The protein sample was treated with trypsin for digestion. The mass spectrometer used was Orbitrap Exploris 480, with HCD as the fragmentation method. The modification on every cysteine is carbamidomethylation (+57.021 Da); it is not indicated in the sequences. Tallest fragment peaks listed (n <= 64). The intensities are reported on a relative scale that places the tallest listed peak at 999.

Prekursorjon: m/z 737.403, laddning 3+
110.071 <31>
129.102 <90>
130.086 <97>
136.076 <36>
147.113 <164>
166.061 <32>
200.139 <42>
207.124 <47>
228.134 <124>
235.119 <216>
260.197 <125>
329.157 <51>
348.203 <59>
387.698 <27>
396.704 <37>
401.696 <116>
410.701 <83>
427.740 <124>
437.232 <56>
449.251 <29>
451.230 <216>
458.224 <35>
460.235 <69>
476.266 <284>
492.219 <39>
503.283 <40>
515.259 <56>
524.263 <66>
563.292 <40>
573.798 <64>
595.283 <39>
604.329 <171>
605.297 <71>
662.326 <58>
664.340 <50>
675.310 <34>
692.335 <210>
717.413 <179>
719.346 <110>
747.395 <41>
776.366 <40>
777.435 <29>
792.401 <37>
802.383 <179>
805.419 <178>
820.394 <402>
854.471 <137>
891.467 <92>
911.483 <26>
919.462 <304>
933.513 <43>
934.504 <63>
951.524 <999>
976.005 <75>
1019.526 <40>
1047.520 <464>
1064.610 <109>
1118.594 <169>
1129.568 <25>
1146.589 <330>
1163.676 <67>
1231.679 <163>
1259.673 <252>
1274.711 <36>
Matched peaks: y1 +K = 147.11, y2 +I = 260.20, y4 +NE = 503.28, y5 +T = 604.33, y6 +I = 717.41, y7 +H = 854.47, y7++ = 427.74, y8 +P = 951.52, y8++ = 476.27, y9 +I = 1064.61, y10 +V = 1163.68, b3 +RGD = 329.16, b4 +Y = 492.22, b6 +LG = 662.33, b7 +G = 719.35, b8 +T = 820.39, b8++ = 410.70, b9 +V = 919.46, b9++ = 460.24, b10 +Q = 1047.52, b10++ = 524.26, b11 +V = 1146.59, b11++ = 573.80, b12 +I = 1259.67, b14++ +PH = 747.40, b17++ +ITN = 911.48, b18++ +E = 976.01, y1-H2O = 129.10, y1-NH3 = 130.09, y8-H2O = 933.51, y8-NH3 = 934.50, y11-NH3 = 1274.71, b8-H2O = 802.38, b8-H2O++ = 401.70, b9-H2O++ = 451.23, b10-H2O++ = 515.26, b11-NH3 = 1129.57, a8 = 792.40, a9 = 891.47, a10 = 1019.53, a11 = 1118.59, a12 = 1231.68, internal-VQ-CO = 200.14, internal-PH-CO = 207.12, internal-VQ = 228.13, internal-PH = 235.12, internal-IPH = 348.20, internal-PHIT = 449.25, internal-ITNE = 458.22, internal-PHITN = 563.29, internal-PHITNE = 692.34, immonium H = 110.07, immonium Y = 136.08
Top hit: RGDYLGGTVQVIPHITNEIK
Confidence in the match: very high
PTMs: none; Molecular formula: C98H160N28O30